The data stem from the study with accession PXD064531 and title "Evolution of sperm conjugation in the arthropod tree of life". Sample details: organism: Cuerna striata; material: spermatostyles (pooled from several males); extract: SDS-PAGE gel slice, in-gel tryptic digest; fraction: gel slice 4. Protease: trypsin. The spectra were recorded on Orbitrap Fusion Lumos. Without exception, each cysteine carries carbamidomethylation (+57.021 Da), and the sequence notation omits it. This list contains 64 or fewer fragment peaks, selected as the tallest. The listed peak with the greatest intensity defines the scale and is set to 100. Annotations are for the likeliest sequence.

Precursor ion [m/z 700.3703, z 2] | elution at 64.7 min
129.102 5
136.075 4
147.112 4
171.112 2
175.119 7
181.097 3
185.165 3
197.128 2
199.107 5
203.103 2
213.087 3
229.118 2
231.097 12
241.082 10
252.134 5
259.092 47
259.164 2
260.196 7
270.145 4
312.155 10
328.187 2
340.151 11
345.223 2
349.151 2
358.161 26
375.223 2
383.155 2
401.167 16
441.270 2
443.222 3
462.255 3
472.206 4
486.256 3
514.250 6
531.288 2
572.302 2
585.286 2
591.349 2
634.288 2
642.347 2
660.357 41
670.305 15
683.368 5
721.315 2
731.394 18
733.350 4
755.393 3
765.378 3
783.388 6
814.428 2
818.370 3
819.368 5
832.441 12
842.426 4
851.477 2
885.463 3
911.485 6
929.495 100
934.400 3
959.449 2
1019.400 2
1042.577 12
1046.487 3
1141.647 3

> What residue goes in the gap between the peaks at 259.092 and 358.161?
With a residue mass of 99.068, valine (V) matches the gap of 99.069.

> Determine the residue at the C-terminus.
Lysine, written K.

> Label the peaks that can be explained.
{"y1 +K": 147.112, "y2 +I": 260.196, "y3 +D": 375.223, "y4 +S": 462.255, "y6 +PT": 660.357, "y7 +A": 731.394, "y8 +T": 832.441, "y9 +P": 929.495, "y10 +L": 1042.577, "y11 +V": 1141.647, "b2 +EE": 259.092, "b3 +V": 358.161, "y1-H2O": 129.102, "y6-H2O": 642.347, "y8-H2O": 814.428, "y9-H2O": 911.485, "b2-H2O": 241.082, "b3-H2O": 340.151, "a2": 231.097, "internal-PT-CO": 171.112, "internal-PT-H2O": 181.097, "internal-PT": 199.107, "internal-EV": 229.118, "internal-PTA-H2O": 252.134, "internal-PTA": 270.145, "internal-PTSD": 401.167, "internal-PTSDI": 514.250}

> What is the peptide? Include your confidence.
{"EEVLPTAPTSDIK": "high"}

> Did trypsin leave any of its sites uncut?
None were missed.

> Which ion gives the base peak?
The ion at m/z 929.495 is y9, corresponding to the last 9 residues (PTAPTSDIK), charge 1+.

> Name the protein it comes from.
40S ribosomal protein S3 (g.14954, A0A1B6GTJ0, Cuerna arida), residues 215 to 227.

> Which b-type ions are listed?
b2 and b3.